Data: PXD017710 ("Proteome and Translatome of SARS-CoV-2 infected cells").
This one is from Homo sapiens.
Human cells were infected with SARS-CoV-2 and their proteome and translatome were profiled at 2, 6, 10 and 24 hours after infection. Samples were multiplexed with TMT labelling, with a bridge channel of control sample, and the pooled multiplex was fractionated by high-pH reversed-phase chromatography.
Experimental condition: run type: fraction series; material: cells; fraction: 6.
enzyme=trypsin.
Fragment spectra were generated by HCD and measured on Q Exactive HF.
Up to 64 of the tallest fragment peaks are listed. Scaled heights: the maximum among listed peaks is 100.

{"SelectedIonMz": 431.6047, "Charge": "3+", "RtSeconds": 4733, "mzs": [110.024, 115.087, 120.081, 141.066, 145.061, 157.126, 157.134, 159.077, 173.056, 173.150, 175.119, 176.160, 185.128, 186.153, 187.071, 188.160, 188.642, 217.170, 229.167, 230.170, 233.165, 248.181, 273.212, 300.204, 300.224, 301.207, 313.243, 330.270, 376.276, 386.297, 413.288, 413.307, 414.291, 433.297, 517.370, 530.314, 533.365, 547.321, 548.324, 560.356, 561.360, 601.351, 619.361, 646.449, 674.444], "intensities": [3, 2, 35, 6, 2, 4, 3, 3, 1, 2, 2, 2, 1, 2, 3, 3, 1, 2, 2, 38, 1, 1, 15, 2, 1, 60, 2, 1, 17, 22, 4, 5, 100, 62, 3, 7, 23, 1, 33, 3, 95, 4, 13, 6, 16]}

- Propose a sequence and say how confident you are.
  [+229.1629]-AIFLADGK[+229.1629]
Posterior probability: 99%

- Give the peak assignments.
  376.276,y1
188.642,y1 2+
433.297,y2
548.324,y3
619.361,y4
301.207,b1
414.291,b2
561.360,b3
674.444,b4
530.314,y3-H2O
601.351,y4-H2O
273.212,a1
386.297,a2
533.365,a3
646.449,a4
145.061,int DG-CO
157.134,int LA-CO
159.077,int AD-CO
173.056,int DG
185.128,int LA
187.071,int AD
120.081,immonium F
230.170,whole tag

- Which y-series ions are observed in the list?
  y1, y2, y3 and y4.

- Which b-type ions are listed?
  b1, b2, b3 and b4.

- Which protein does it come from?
  Coronin-1B (CORO1B, Q9BR76), residues 226 to 233.